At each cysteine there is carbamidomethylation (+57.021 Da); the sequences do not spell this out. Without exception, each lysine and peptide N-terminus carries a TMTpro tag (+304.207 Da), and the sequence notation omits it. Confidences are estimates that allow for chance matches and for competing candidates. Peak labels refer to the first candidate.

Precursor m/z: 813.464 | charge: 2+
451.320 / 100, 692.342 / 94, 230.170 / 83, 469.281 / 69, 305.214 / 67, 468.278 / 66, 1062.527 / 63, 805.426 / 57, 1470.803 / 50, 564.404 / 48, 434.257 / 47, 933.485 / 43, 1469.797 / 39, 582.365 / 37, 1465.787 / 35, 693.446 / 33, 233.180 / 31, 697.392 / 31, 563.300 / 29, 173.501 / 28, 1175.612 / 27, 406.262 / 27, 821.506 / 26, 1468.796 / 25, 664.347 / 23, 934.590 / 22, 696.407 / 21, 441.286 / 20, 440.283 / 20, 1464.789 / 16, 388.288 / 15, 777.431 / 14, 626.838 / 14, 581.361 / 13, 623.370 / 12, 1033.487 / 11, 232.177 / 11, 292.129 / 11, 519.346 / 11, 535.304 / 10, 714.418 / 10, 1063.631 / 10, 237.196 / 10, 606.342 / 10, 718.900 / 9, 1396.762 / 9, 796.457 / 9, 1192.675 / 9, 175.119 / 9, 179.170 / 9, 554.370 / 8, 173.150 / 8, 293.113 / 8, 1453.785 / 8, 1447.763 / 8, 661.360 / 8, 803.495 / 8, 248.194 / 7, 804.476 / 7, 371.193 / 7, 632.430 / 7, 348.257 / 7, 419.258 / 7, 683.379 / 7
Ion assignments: {"451.320": "y1 +K", "564.404": "y2 +L", "693.446": "y3 +E", "821.506": "y4 +Q", "934.590": "y5 +I", "1063.631": "y6 +E", "1192.675": "y7 +E", "434.257": "b1 +E", "563.300": "b2 +E", "692.342": "b3 +E", "805.426": "b4 +I", "933.485": "b5 +Q", "1062.527": "b6 +E", "1175.612": "b7 +L", "803.495": "y4-H2O", "406.262": "a1", "535.304": "a2", "664.347": "a3", "777.431": "a4", "371.193": "internal-EIQ", "305.214": "cleaved tag"}
Likeliest peptide: EEEIQELK
Posterior probability: 99%
Modifications: only the fixed ones; Elemental formula: C59[13C]14H122N12[15N]4O24; Calculated mass: 1624.9169 Da; Intensity explained: 48%; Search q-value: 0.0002; Order taken from the database: none

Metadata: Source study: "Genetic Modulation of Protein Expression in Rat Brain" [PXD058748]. The sample was sourced from Rattus norvegicus. Experimental condition: material: whole brain. The digestion used trypsin. Acquisition details: instrument Orbitrap Fusion, fragmentation HCD.